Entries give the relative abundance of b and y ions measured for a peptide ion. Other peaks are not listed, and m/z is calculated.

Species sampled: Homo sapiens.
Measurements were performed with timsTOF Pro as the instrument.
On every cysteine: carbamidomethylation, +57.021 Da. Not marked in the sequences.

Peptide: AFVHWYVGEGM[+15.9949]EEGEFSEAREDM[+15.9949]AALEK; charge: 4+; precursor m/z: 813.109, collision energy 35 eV
219.113=40 b2
276.155=23 y2
318.181=11 b3
389.239=27 y3
402.695=24 b6 2+
452.229=41 b7 2+
455.240=8 b4
460.277=29 y4
480.740=34 b8 2+
531.314=30 y5
539.763=38 y9 2+
545.261=34 b9 2+
573.772=35 b10 2+
575.282=47 y10 2+
639.803=20 y11 2+
641.319=97 b5
647.290=90 b11 2+
678.349=44 y6
683.319=49 y12 2+
711.811=23 b12 2+
756.854=100 y13 2+
776.332=23 b13 2+
793.376=26 y7
804.383=60 b6
804.843=26 b14 2+
821.375=52 y14 2+
849.886=91 y15 2+
869.364=44 b15 2+
903.451=47 b7
914.407=41 y16 2+
922.419=14 y8
960.473=42 b8
978.928=65 y17 2+
1052.446=29 y18 2+
1080.957=18 y19 2+
1089.515=31 b9
1145.478=27 y20 2+
1146.537=33 b10
1149.557=15 y10
1173.989=6 y21 2+
1293.572=22 b11
1422.615=22 b12

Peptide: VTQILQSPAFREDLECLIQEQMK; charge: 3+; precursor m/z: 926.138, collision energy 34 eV
278.153=49 y2
329.182=59 b3
406.212=49 y3
442.266=49 b4
535.254=38 y4
555.350=100 b5
646.323=82 y10 2+
663.313=49 y5
683.409=35 b6
770.441=15 b7
776.397=30 y6
799.930=79 b14 2+
938.531=29 b9
1003.987=65 y16 2+
1047.503=32 y17 2+
1049.512=37 y8
1057.551=55 b18 2+
1111.533=51 y18 2+
1168.075=59 y19 2+
1224.617=60 y20 2+
1288.646=50 y21 2+
1315.651=58 b22 2+

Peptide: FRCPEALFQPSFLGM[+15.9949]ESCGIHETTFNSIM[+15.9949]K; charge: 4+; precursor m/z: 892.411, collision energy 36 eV
294.148=7 y2
304.177=16 b2
345.655=28 b5 2+
381.174=27 b6 2+
407.232=20 y3
428.715=20 y7 2+
437.716=44 b7 2+
464.207=22 b3
494.264=12 y4
511.250=62 b8 2+
575.279=100 b9 2+
608.307=19 y5
612.290=24 y10 2+
623.805=68 b10 2+
667.322=11 b11 2+
668.832=7 y11 2+
690.303=29 b5
697.343=25 y12 2+
740.856=16 b12 2+
755.376=12 y6
761.340=81 b6
777.358=19 y13 2+
797.398=21 b13 2+
820.874=20 y14 2+
825.909=28 b14 2+
856.423=13 y7
874.424=100 b7
885.395=45 y15 2+
899.426=13 b15 2+
957.471=22 y8
958.913=19 y16 2+
963.948=12 b16 2+
987.424=27 y17 2+
1021.492=50 b8
1043.966=25 y18 2+
1086.514=31 y9
1087.479=8 b18 2+
1117.500=15 y19 2+
1149.551=64 b9
1161.016=21 y20 2+
1209.542=12 y21 2+
1223.573=8 y10
1273.572=8 y22 2+
1305.582=4 b22 2+
1333.636=7 b11
1347.106=12 y23 2+
1393.678=6 y12
1480.704=14 b12

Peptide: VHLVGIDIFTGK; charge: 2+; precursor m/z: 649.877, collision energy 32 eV
204.134=6 y2
237.135=25 b2
305.182=5 y3
350.219=100 b3
449.287=21 b4
452.250=14 y4
506.309=10 b5
565.334=6 y5
619.393=4 b6
680.361=14 y6
734.420=9 b7
793.445=3 y7
847.504=5 b8
850.467=15 y8
949.535=19 y9
994.572=11 b9
1062.619=39 y10
1095.620=3 b10
1152.641=3 b11

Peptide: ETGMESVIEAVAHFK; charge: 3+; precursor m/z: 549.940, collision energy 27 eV
294.181=66 y2
431.240=23 y3
502.277=81 y4
507.293=54 y9 2+
601.346=82 y5
615.330=81 y11 2+
635.234=35 b6
672.383=85 y6
709.361=89 y13 2+
801.425=100 y7
914.509=91 y8
976.429=38 b9
1013.578=32 y9
1100.610=37 y10

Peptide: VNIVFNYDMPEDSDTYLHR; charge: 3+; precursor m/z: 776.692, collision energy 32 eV
214.119=33 b2
312.178=17 y2
327.203=40 b3
345.190=19 y5 2+
425.262=25 y3
426.271=23 b4
446.220=16 y7 2+
503.733=16 y8 2+
573.340=6 b5
588.325=23 y4
616.781=50 y10 2+
682.301=18 y11 2+
687.382=7 b6
689.373=27 y5
739.814=14 y12 2+
804.400=7 y6
821.346=21 y13 2+
850.446=14 b7
878.368=27 y14 2+
891.432=9 y7
951.902=100 y15 2+
965.473=20 b8
1001.436=37 y16 2+
1006.459=14 y8
1057.978=17 y17 2+
1096.513=3 b9
1115.000=9 y18 2+
1135.501=7 y9
1232.554=22 y10
1363.595=7 y11

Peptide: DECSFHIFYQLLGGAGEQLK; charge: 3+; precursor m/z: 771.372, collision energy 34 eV
517.298=31 y4
574.320=43 y5
600.245=26 b9 2+
639.208=64 b5
664.274=32 b10 2+
759.400=100 y8
872.484=31 y9
889.351=11 b7
985.568=19 y10
1327.541=36 b10

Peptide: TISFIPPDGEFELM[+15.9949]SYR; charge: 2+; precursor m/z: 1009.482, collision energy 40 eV
215.139=80 b2
449.239=71 b4
562.324=35 b5
659.376=100 b6
1359.589=32 y11
1456.641=7 y12

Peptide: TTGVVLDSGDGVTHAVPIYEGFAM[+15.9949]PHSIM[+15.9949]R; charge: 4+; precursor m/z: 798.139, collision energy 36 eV
260.124=37 b3
359.193=33 b4
452.212=41 y7 2+
458.261=100 b5
487.731=57 y8 2+
561.265=55 y9 2+
571.345=48 b6
589.776=44 y10 2+
654.297=54 y11 2+
705.847=37 b15 2+
756.382=29 y6
803.907=45 b17 2+
840.897=39 y14 2+
860.449=34 b18 2+
890.431=64 y15 2+
903.418=29 y7
945.452=56 b10
974.455=23 y8
1045.003=58 y18 2+
1178.545=33 y10
1209.073=24 y22 2+
1252.589=20 y23 2+
1310.102=48 y24 2+

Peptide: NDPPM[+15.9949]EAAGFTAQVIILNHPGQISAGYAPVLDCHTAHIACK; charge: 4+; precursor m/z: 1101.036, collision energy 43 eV
230.077=54 b2
327.130=85 b3
378.181=100 y3
424.183=49 b4
491.265=15 y4
549.253=55 y9 2+
571.218=76 b5
606.766=88 y10 2+
699.361=38 y6
700.261=51 b6
761.369=100 y13 2+
771.298=56 b7
842.335=47 b8
899.356=62 b9
937.467=19 y8
942.448=31 y17 2+
1018.499=57 b19 2+
1046.425=46 b10
1097.498=92 y9
1147.472=38 b11
1183.573=30 y22 2+
1212.525=56 y10
1252.102=8 y23 2+
1295.142=37 b25 2+
1424.677=75 y12
1521.730=76 y13
1538.763=48 b30 2+

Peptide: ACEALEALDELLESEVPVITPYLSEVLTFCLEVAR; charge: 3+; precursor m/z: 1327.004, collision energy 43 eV
345.224=78 y3
374.195=53 y6 2+
474.267=57 y4
545.239=87 b5
587.351=83 y5
674.281=79 b6
745.319=30 b7
747.382=100 y6
858.403=60 b8
894.450=74 y7
898.966=89 y15 2+
949.490=97 y16 2+
995.498=19 y8
1006.032=57 y17 2+
1104.093=98 y19 2+
1153.627=83 y20 2+
1215.556=10 b11
1326.185=50 y23 2+
1328.640=17 b12
1423.725=65 y12
1457.683=83 b13

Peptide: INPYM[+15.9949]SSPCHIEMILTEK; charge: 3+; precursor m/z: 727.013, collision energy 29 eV
228.134=23 b2
276.155=28 y2
325.187=28 b3
377.203=27 y3
488.250=28 b4
488.773=26 y8 2+
490.287=36 y4
557.302=20 y9 2+
602.250=25 b10 2+
603.371=28 y5
635.286=43 b5
637.318=6 y10 2+
658.792=19 b11 2+
685.844=38 y11 2+
722.318=18 b6
723.313=21 b12 2+
729.360=20 y12 2+
734.412=21 y6
772.876=11 y13 2+
788.833=16 b13 2+
809.350=25 b7
845.375=21 b14 2+
846.394=49 y14 2+
863.454=39 y7
927.925=66 y15 2+
952.441=22 b16 2+
976.452=100 y16 2+
976.538=13 y8
1016.962=3 b17 2+
1033.473=31 y17 2+
1066.433=17 b9
1113.597=18 y9
1273.628=18 y10
1316.576=5 b11
1370.681=15 y11

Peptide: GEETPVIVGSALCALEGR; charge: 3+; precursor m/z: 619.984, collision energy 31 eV
361.183=44 y3
417.162=79 b4
474.267=46 y4
514.214=56 b5
545.304=54 y5
613.283=50 b6
623.335=61 y12 2+
705.335=6 y6
721.395=51 y14 2+
726.367=100 b7
818.419=87 y7
889.456=59 y8
969.489=26 b10
976.488=12 y9
1033.510=65 y10
1132.578=28 y11

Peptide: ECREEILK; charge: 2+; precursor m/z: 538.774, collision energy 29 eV
260.197=39 y2
575.224=100 b4
704.267=95 b5
817.351=65 b6
930.435=95 b7